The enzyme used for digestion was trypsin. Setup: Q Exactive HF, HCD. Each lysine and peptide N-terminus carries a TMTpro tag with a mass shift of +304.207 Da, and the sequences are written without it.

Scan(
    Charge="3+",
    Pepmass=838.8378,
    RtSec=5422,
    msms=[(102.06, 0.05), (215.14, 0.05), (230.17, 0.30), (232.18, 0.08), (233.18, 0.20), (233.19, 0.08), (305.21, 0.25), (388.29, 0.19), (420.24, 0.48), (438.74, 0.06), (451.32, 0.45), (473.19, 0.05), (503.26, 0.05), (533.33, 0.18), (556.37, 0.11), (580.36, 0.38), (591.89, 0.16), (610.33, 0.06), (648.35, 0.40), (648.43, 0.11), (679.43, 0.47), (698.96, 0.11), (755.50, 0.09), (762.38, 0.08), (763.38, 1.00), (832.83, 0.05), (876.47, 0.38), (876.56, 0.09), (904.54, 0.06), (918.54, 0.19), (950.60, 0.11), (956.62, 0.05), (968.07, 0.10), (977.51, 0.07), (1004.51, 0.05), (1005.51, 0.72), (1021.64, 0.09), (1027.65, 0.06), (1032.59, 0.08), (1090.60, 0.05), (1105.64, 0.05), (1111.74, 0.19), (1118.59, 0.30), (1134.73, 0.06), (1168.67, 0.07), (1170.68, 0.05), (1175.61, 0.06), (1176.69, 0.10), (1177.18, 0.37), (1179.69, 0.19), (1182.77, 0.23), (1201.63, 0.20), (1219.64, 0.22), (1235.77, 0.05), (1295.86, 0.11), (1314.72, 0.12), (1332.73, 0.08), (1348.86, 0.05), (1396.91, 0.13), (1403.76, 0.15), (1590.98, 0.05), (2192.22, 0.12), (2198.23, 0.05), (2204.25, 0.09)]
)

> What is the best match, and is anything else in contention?
DIDDLELTLAKVEK
Confidence: 0.99

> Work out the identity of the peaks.
451.32 → y1
580.36 → y2
679.43 → y3
1111.74 → y4
556.37 → y4++
1182.77 → y5
591.89 → y5++
1295.86 → y6
648.43 → y6++
1396.91 → y7
698.96 → y7++
755.50 → y8++
876.56 → y10++
420.24 → b1
533.33 → b2
648.35 → b3
763.38 → b4
876.47 → b5
1005.51 → b6
1118.59 → b7
1219.64 → b8
1332.73 → b9
1403.76 → b10
918.54 → b11++
968.07 → b12++
1032.59 → b13++
1201.63 → b8-H2O
1314.72 → b9-H2O
977.51 → a6
1090.60 → a7
832.83 → precursor-H2O+++
215.14 → internal-LT
473.19 → internal-DDLE
102.06 → imm(E)
305.21 → whole tag